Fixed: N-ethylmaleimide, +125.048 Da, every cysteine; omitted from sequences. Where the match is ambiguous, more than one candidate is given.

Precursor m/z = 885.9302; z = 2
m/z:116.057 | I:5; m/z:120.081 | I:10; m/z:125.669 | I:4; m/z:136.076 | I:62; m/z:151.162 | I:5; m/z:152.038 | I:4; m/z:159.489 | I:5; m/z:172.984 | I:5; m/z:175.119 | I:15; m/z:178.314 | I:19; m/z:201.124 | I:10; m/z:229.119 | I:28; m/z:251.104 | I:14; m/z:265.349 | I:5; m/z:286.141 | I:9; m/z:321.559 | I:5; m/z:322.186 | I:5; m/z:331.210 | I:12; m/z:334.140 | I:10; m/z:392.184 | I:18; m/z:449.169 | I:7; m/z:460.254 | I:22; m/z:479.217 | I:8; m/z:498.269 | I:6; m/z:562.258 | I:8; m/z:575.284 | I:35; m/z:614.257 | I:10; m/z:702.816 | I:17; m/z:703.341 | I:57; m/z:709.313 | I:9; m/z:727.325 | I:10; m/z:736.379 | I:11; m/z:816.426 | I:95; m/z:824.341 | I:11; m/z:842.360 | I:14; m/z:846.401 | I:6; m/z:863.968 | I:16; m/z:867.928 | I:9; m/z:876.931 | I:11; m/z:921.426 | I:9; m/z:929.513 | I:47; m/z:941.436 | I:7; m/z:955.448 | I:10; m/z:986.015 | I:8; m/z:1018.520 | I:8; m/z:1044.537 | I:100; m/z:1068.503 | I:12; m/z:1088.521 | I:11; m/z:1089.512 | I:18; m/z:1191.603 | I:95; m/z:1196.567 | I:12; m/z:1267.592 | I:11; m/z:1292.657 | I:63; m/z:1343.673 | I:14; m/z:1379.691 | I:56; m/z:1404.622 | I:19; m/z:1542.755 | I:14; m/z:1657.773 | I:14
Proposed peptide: IDYSTFDILQDEGVR
Match confidence: 99%
Alternative assignments: n/a
Precursor error: -0.8 ppm
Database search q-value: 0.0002
Neutral mass: 1769.846 Da
Stretches of unproven order: G13-V14
Annotated peaks: 120.081 = Imm-F, 136.076 = Imm-Y, 175.119 = y1, 201.124 = a2, 229.119 = b2, 251.104 = internal YS, 286.141 = internal EGV, 331.210 = y3, 392.184 = b3, 460.254 = y4, 479.217 = b4, 562.258 = b5-18, 575.284 = y5, 703.341 = y6, 727.325 = b6, 816.426 = y7, 824.341 = b7-18, 842.360 = b7, 876.931 = parent-18^2+, 929.513 = y8, 955.448 = b8, 1044.537 = y9, 1191.603 = y10, 1292.657 = y11, 1379.691 = y12, 1542.755 = y13, 1657.773 = y14

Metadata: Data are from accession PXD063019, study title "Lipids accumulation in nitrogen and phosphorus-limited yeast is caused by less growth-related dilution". The study's record names Yarrowia lipolytica and Rhodotorula toruloides. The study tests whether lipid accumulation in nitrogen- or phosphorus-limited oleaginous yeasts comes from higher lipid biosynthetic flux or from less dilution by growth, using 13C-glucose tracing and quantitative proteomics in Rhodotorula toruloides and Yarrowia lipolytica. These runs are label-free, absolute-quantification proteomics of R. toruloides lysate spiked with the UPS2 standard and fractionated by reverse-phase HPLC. Experimental condition: strain: IFO0880; material: cells; method: label-free data-dependent acquisition, Orbitrap Fusion Lumos. Proteins were cut into peptides with trypsin. The data were collected using HCD fragmentation.